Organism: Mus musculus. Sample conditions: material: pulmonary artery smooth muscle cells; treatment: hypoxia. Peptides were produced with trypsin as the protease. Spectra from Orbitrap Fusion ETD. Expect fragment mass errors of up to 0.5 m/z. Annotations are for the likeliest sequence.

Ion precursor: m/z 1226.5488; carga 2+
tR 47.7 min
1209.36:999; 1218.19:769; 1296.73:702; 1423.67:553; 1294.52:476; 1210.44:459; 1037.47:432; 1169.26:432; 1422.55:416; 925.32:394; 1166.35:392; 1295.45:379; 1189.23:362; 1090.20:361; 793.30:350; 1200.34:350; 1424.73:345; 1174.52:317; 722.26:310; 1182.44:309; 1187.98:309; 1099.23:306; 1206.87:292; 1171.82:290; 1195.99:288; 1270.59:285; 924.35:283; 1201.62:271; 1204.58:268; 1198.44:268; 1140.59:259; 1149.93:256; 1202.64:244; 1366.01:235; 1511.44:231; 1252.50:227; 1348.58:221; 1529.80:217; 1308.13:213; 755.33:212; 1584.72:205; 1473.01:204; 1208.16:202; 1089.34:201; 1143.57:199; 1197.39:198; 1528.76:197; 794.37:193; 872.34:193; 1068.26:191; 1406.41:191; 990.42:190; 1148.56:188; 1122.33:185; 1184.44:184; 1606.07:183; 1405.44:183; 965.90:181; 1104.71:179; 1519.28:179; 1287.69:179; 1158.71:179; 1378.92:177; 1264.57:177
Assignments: y(6) = 722.26, b(6)-H2O = 755.33, y(7) = 793.30, y(7) iso1 = 794.37, y(8) = 924.35, y(9) = 1037.47, y(10) = 1166.35, y(11) = 1294.52, y(11) iso1 = 1295.45, y(12) = 1422.55, b(12) = 1528.76, b(12) iso1 = 1529.80
Possible identities:
1. QQQQMEQEKQELMASMEEAR, 0.90
Modifications: none
Molecular formula: C97H162N30O38S3
Calculated mass: 2451.0828 Da
Precursor mass error: +0.1 ppm
Explained intensity: 20%
Backbone bonds with an ion: 7 of 19
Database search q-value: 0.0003
Neutral mass: 2451.083 Da